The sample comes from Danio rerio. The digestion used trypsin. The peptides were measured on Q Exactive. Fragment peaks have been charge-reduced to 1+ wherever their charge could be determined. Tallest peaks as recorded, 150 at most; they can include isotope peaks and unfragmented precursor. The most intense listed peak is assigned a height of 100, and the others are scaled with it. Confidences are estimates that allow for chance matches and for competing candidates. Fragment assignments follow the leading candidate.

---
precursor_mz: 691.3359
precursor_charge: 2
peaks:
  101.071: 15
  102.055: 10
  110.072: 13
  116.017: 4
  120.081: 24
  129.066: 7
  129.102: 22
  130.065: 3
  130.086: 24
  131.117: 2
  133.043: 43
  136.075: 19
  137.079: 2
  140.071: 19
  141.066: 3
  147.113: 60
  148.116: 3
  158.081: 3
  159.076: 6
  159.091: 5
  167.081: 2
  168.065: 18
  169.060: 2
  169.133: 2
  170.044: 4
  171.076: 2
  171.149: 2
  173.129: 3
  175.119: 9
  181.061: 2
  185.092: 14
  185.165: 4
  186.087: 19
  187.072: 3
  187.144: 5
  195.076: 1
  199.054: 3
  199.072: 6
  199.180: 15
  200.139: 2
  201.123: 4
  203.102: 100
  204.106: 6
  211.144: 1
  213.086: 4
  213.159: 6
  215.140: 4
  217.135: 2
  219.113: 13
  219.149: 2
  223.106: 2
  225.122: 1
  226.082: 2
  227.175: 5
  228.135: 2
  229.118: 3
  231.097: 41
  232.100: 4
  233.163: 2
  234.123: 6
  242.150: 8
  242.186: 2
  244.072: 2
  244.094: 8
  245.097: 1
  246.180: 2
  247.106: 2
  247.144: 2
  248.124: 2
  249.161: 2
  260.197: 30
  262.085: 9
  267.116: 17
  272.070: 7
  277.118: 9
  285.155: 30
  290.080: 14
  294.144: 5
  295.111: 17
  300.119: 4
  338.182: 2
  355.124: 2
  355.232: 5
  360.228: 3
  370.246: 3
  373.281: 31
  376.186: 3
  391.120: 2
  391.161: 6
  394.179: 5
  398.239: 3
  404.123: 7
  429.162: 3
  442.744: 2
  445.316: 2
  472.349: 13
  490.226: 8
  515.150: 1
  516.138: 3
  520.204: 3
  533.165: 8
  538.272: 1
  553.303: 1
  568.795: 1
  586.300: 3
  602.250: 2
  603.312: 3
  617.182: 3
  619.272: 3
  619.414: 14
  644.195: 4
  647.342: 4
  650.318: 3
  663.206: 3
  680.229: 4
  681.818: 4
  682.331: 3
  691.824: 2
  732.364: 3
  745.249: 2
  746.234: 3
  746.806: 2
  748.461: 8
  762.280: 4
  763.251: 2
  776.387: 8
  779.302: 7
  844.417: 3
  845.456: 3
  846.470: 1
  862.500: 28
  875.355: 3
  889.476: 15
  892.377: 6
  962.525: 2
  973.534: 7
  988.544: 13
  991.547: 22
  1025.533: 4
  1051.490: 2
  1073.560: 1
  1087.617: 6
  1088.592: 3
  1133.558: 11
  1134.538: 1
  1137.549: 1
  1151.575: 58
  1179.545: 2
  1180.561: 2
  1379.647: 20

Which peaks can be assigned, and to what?
147.113 y1
260.197 y2
373.281 y3
472.349 y4
619.414 y5
748.461 y6
862.500 y7
991.547 y8
1151.575 y9
231.097 b2
763.251 b6
129.102 y1-H2O
130.086 y1-NH3
242.186 y2-H2O
973.534 y8-H2O
1133.558 y9-H2O
213.086 b2-H2O
617.182 b5-NH3
745.249 b6-H2O
746.234 b6-NH3
203.102 a2
682.331 p-H2O++
185.165 int(VL-CO)
199.180 int(LI-CO)
213.159 int(VL)
219.149 int(FV-CO)
226.082 int(EN-H2O)
227.175 int(LI)
244.094 int(EN)
247.144 int(FV)
262.085 int(EC[+57.0215]-CO)
272.070 int(EC[+57.0215]-H2O)
277.118 int(EF)
290.080 int(EC[+57.0215])
360.228 int(FVL)
376.186 int(EFV)
391.161 int(NEF)
404.123 int(C[+57.0215]EN)
490.226 int(NEFV)
520.204 int(ENEF)
533.165 int(EC[+57.0215]EN)
102.055 Imm-E
120.081 Imm-F
133.043 Imm-C(cam)
148.116 y1 M+1
204.106 a2 M+1
232.100 b2 M+1
245.097 int(EN) M+1

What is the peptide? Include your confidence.
TEC[+57.0215]ENEFVLIK
Match confidence: confident

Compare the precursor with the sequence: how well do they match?
The error is -1.6 ppm, given a calculated m/z of 691.3370.